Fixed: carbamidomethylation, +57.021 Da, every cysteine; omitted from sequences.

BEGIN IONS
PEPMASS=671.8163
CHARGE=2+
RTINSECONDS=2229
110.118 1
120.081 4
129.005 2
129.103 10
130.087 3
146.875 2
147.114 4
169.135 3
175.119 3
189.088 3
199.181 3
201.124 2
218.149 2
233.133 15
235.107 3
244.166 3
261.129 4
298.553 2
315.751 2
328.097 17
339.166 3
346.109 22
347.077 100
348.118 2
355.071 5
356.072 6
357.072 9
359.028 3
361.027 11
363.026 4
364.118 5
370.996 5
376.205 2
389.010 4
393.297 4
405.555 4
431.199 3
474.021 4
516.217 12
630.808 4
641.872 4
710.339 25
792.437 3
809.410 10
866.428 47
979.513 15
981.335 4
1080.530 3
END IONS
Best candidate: ESM[Oxidation]IGVSFEEAK, very high, 99%
Modifications: oxidation on M3
Molecular formula: C57H91N13O22S
Mass error: +4.3 ppm
Share of listed intensity explained: 40%
Bond coverage: 6 of 11
Protein: Syntaxin-binding protein 4 (STXBP4, Q6ZWJ1)
Residues: 76-87
Taxon: Homo sapiens
Precursor neutral mass: 1341.618 Da
Stretches of unproven order: E1-M3, S7-E10
What each peak is: {"immonium F": 120.08, "y1-H2O": 129.10, "y1-NH3": 130.09, "y1": 147.11, "a2": 189.09, "y2-NH3": 201.12, "y2": 218.15, "b3-H2O": 346.11, "b3": 364.12, "b5-H2O": 516.22, "y6": 710.34, "y7": 809.41, "y8": 866.43, "y9": 979.51}

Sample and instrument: The sample material stems from Homo sapiens. Digest: trypsin. The method of fragmentation was HCD.